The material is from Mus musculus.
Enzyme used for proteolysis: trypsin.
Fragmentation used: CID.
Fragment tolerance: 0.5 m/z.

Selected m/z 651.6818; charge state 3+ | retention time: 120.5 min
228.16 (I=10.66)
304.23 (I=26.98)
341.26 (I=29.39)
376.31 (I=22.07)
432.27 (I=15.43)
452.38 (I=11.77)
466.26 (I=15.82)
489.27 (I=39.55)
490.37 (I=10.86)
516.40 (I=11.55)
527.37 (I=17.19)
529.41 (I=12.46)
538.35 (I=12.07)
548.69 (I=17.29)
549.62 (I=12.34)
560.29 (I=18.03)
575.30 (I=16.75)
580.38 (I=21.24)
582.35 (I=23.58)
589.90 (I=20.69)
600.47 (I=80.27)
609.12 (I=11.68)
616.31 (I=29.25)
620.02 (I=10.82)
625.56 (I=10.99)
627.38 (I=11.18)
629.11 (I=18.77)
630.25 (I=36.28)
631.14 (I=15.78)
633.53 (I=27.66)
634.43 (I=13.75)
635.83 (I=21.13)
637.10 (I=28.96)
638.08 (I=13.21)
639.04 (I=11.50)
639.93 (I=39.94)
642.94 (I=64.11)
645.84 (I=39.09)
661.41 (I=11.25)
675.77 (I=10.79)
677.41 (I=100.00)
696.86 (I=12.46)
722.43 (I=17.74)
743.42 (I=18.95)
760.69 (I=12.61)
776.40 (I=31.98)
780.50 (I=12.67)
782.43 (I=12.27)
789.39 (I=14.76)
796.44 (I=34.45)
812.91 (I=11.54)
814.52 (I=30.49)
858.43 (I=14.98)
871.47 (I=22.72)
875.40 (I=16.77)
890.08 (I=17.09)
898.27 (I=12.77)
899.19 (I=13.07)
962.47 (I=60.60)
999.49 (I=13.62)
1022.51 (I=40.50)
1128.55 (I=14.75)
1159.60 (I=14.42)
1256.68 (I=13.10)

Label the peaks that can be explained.
y5	575.30
y6	722.43
y7	875.40
y8	1022.51
y9	1159.60
y9^2	580.38
y10	1256.68
y10^2	629.11
y11^2	677.41
y14^2	812.91
b3	529.41
b4	600.47
b7^2	466.26
b9^2	616.31
b12^2	782.43
b14^2	890.08
b4-H2O	582.35
b6-H2O	776.40
prec-H2O^3	645.84

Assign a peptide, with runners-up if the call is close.
(tmt)-VLSAPPHFH(ox)FGQTNR
Estimated confidence: 0.90
Next best: none close

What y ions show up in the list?
y5, y6, y7, y8, y9, y10, y11 and y14.